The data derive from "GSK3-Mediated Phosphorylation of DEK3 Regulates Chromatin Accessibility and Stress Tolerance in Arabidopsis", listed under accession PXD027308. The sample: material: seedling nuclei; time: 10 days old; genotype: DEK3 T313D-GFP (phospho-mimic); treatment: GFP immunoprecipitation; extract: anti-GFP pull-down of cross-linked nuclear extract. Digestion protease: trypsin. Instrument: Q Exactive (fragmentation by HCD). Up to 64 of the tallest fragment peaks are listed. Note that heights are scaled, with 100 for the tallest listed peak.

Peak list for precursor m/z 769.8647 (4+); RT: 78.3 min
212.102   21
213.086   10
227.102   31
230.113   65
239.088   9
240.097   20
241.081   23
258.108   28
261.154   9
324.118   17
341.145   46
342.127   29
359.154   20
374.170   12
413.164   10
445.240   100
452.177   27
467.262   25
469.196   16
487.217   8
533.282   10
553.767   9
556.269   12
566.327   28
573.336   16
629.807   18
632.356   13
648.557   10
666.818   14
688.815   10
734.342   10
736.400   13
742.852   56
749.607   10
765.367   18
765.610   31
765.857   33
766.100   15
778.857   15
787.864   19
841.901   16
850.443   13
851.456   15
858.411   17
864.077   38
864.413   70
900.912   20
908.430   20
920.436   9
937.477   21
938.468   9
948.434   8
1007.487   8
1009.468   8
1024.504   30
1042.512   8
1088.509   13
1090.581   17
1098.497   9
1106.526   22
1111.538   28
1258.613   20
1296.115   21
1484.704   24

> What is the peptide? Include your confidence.
QETQPGIQHVM[Oxidation]EPTPEFSSSNYKPSNK (confident)

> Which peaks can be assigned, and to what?
227.10,int(EP)
230.11,a2
240.10,b2-H2O
241.08,b2-NH3
258.11,b2
261.15,y2
341.15,b3-H2O
342.13,b3-NH3
359.15,b3
374.17,int(PEF)
445.24,y4
452.18,int(SSNY)
469.20,b4-H2O
487.22,b4
533.28,int(PGIQH)
556.27,y10++
573.34,y5
629.81,y11++
632.36,int(PGIQHV)
688.82,b12-H2O++
734.34,y13-NH3++
736.40,y6
742.85,y13++
765.37,precursor-H2O++++
765.61,precursor-NH3++++
765.86,precursor-NH3++++ isotope
787.86,b14-H2O++
841.90,y15++
850.44,y7
864.08,y23+++
864.41,b8-H2O
900.91,b16-H2O++
920.44,y8-NH3
937.48,y8
1007.49,y9-NH3
1024.50,y9
1111.54,y10
1258.61,y11
1484.70,y13